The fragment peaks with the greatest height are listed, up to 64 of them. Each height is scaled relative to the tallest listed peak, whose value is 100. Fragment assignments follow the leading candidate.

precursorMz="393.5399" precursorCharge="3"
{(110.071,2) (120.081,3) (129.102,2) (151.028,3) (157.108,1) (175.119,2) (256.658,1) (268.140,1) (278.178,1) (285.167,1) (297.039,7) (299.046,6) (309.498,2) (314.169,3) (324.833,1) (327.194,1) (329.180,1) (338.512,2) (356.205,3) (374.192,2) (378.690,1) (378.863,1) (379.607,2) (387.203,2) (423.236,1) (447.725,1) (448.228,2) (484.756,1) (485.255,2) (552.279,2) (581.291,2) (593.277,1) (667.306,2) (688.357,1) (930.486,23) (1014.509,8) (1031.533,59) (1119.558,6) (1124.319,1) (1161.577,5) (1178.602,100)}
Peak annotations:
423.236	y_3
552.279	y_4
667.306	y_5
447.725	y_7 2+
285.167	b_2
356.205	b_3
256.658	b_4 2+
314.169	b_5 2+
378.690	b_6 2+
268.140	b_2-NH3
448.228	b_7-NH3 2+
1178.602	parent
120.081	immonium F
Putative peptide: RQARDERTF [0.90]
Monoisotopic mass: 1177.5952 Da
Matched intensity: 46%
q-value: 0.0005
Measured neutral mass: 1177.598 Da
Residues whose order the peaks leave open: R1-Q2, R7-F9

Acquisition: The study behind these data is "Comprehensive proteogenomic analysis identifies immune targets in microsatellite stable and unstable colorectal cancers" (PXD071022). Source organism: Homo sapiens. Experimental condition: material: primary tumor tissue (colon); clinical group: mucinous adenocarcinoma; extract: HLA class I peptides (W6/32 immunoprecipitation). There was no protease digestion in this experiment. The instrument was Orbitrap Ascend.